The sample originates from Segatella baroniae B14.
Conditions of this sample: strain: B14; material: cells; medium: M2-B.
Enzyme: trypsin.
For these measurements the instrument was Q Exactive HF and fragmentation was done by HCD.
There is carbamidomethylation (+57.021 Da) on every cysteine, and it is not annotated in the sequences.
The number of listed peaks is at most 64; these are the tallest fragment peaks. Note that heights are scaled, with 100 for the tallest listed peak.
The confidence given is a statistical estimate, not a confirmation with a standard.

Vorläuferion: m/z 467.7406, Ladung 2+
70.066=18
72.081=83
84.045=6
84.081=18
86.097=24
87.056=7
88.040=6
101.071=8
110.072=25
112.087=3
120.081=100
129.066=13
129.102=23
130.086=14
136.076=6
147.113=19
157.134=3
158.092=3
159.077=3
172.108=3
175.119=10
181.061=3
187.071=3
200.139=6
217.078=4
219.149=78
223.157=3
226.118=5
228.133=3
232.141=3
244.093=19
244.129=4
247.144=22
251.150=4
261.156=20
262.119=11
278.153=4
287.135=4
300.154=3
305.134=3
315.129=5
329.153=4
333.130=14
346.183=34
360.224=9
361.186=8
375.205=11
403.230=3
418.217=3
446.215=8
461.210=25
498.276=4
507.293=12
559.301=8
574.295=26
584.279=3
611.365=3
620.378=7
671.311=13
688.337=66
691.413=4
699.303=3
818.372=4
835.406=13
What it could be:
1) VFNLDNGR, probability 99%
Modifications: none | Chemical formula: C40H63N13O13 | Calculated monoisotopic mass: 933.4668 Da | Precursor mass error: -0.2 ppm | Matched intensity: 63% | Backbone bonds with an ion: 7 of 7 | Protein: TonB-dependent receptor, plug (PBR_0363, D8DY14) | Taxon: Segatella baroniae | Observed mass: 933.467 Da | Specificity: one end was not made by the enzyme
Marked peaks:
70.066=18 (n/a)
72.081=83 (imm(V))
84.045=6 (n/a)
84.081=18 (n/a)
86.097=24 (imm(L/I))
87.056=7 (imm(N))
88.040=6 (imm(D))
101.071=8 (n/a)
110.072=25 (n/a)
112.087=3 (imm(R-NH3))
120.081=100 (imm(F))
129.066=13 (n/a)
129.102=23 (n/a)
130.086=14 (n/a)
136.076=6 (n/a)
147.113=19 (n/a)
157.134=3 (n/a)
158.092=3 (y1-NH3)
159.077=3 (n/a)
172.108=3 (n/a)
175.119=10 (y1)
181.061=3 (n/a)
187.071=3 (n/a)
200.139=6 (NL-CO internal)
217.078=4 (n/a)
219.149=78 (a2)
223.157=3 (n/a)
226.118=5 (n/a)
228.133=3 (NL internal)
232.141=3 (y2)
244.093=19 (n/a)
244.129=4 (n/a)
247.144=22 (b2)
251.150=4 (n/a)
261.156=20 (n/a)
262.119=11 (FN internal)
278.153=4 (n/a)
287.135=4 (n/a)
300.154=3 (n/a)
305.134=3 (n/a)
315.129=5 (n/a)
329.153=4 (y3-NH3)
333.130=14 (n/a)
346.183=34 (y3)
360.224=9 (n/a)
361.186=8 (b3)
375.205=11 (FNL internal)
403.230=3 (n/a)
418.217=3 (n/a)
446.215=8 (n/a)
461.210=25 (y4)
498.276=4 (n/a)
507.293=12 (n/a)
559.301=8 (n/a)
574.295=26 (y5)
584.279=3 (n/a)
611.365=3 (n/a)
620.378=7 (n/a)
671.311=13 (y6-NH3)
688.337=66 (y6)
691.413=4 (n/a)
699.303=3 (n/a)
818.372=4 (y7-NH3)
835.406=13 (y7)